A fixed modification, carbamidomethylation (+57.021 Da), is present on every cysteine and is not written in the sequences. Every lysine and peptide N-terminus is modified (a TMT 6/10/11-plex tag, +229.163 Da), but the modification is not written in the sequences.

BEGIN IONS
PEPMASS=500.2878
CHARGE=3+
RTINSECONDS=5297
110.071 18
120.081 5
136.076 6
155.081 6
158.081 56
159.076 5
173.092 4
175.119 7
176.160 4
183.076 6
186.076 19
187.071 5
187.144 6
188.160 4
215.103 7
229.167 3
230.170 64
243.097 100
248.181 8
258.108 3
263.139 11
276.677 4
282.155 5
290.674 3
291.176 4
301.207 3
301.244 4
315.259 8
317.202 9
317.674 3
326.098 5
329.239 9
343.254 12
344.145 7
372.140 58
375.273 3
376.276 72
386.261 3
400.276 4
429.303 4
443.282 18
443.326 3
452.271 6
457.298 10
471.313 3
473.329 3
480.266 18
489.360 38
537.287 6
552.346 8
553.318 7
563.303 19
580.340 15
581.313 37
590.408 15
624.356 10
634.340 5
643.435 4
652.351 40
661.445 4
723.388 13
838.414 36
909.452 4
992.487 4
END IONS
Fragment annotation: 376.276 y1; 489.360 y2; 590.408 y3; 661.445 y4; 317.202 b1; 480.266 b2; 581.313 b3; 652.351 b4; 723.388 b5; 838.414 b6; 909.452 b7; 643.435 y4-H2O; 563.303 b3-H2O; 634.340 b4-H2O; 992.487 b8-H2O; 452.271 a2; 553.318 a3; 624.356 a4; 258.108 int AAD; 136.076 Y immonium; 230.170 whole tag
Peptide call: SYTAADATLK - near certain, 99%
Calculated mass: 1497.8445 Da | Precursor error: -1.9 ppm | Backbone bonds with an ion: 9 of 9 | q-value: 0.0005 | Precursor neutral mass: 1497.842 Da

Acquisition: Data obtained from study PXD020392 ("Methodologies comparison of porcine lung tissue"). Material from Sus scrofa domesticus was analysed. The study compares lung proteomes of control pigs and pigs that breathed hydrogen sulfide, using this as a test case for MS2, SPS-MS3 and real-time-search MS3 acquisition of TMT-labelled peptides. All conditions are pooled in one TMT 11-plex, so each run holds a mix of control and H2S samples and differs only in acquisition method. Recorded for this sample: material: lung tissue; tmt mix: control and hydrogen sulfide inhalation lung samples; fraction: fraction 4. The digest was prepared with trypsin. For these measurements the instrument was Orbitrap Fusion Lumos and fragmentation was done by HCD.